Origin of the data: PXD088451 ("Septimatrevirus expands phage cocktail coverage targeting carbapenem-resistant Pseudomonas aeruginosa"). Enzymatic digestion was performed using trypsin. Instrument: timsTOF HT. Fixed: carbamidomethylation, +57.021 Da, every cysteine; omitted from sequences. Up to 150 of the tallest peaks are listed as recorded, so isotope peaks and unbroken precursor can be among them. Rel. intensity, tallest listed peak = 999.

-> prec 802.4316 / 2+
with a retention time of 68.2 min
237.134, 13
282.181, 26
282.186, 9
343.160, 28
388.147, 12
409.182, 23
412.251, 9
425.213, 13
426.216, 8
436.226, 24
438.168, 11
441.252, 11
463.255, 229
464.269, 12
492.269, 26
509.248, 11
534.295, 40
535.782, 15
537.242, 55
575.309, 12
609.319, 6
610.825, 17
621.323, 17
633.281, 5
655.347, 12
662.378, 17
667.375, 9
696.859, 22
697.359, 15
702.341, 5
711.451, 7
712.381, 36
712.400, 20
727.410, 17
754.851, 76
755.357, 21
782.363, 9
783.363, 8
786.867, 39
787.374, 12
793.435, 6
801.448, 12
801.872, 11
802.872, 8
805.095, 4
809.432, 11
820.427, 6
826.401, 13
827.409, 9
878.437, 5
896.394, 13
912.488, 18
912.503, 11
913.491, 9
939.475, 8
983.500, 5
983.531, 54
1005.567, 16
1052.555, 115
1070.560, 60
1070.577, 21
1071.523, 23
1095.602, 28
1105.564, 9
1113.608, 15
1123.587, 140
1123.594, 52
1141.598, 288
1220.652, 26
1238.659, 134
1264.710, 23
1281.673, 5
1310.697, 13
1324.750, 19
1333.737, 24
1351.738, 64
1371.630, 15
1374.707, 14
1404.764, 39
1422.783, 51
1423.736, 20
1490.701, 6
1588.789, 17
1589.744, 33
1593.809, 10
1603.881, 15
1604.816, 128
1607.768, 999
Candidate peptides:
#1 ILLHYSGQASAPIAY (confidence 0.99)
Modified residues: none
Calculated mass: 1602.8406 Da
Precursor mass error: +5.0 ppm
Explained intensity: 40%
Backbone bonds with an ion: 9 of 14
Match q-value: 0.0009
Neutral mass: 1602.849 Da
Residues the ladder does not order: I1-S6
Fragment annotation:
internal API: 282.181
y4: 463.255
b9(2+): 492.269
y5: 534.295
b10(2+): 535.782
b12-H2O(2+): 610.825
y6: 621.323
b6: 727.410
y8: 820.427
b8: 912.488
b8 M+1: 913.491
b9: 983.531
b10-H2O: 1052.555
b10: 1070.560
a11: 1113.608
b11-H2O: 1123.587
b11: 1141.598
b12-H2O: 1220.652
b12: 1238.659
b13-H2O: 1333.737
b13: 1351.738
b14-H2O: 1404.764
b14: 1422.783